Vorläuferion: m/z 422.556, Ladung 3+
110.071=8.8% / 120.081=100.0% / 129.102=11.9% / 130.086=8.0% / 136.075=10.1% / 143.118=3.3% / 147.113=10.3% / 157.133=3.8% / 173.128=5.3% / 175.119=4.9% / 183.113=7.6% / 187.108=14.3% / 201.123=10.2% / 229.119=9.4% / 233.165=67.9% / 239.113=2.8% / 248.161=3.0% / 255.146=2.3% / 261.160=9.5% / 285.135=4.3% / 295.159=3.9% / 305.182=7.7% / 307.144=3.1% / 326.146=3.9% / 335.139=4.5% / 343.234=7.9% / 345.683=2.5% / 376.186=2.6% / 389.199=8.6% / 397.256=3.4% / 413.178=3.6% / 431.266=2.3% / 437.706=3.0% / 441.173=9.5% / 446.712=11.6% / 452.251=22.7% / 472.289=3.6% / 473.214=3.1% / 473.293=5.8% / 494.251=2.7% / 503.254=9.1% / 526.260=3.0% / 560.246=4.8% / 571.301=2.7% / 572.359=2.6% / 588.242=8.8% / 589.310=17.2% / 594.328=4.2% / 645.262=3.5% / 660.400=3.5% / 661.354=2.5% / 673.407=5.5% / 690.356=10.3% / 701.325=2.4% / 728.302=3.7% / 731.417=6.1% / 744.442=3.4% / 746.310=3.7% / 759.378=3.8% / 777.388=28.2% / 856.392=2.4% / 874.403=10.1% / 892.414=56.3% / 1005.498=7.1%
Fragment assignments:
120.081,F immonium
233.165,a(2)
892.414,y(8)
777.388,y(7)
452.251,y(4)
589.310,y(5)
129.102,y(1)-H2O
446.712,y(8)++
690.356,y(6)
147.113,y(1)
201.123,internal LD-CO
874.403,y(8)-H2O
261.160,b(2)
441.173,internal DSTH
229.119,internal LD
503.254,y(9)++
110.071,H immonium
389.199,y(7)++
130.086,y(1)-NH3
305.182,y(3)
1005.498,y(9)
285.135,internal HF
326.146,internal STH
295.159,y(5)++
759.378,y(7)-H2O
473.214,internal STHF
437.706,y(8)-H2O++
248.161,y(2)
239.113,internal TH
494.251,y(9)-H2O++
571.301,y(5)-H2O
376.186,internal FLD
345.683,y(6)++
Peptide call: LFLDSTHFGTK
Chance of being right: 99%
Alternative assignments: nothing close
Modified residues: none
Calculated mass: 1264.6452 Da
Backbone bonds with an ion: 9 of 10
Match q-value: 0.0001
Order not shown by the fragments: L1-F2

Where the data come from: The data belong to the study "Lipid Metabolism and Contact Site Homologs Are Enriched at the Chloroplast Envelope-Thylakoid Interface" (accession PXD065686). The sample is from Lathyrus oleraceus. Conditions of this sample: material: chloroplast membrane fraction; extract: sucrose gradient membrane fraction, in-gel tryptic digest. The proteins had been digested by trypsin. Instrument: Orbitrap Eclipse.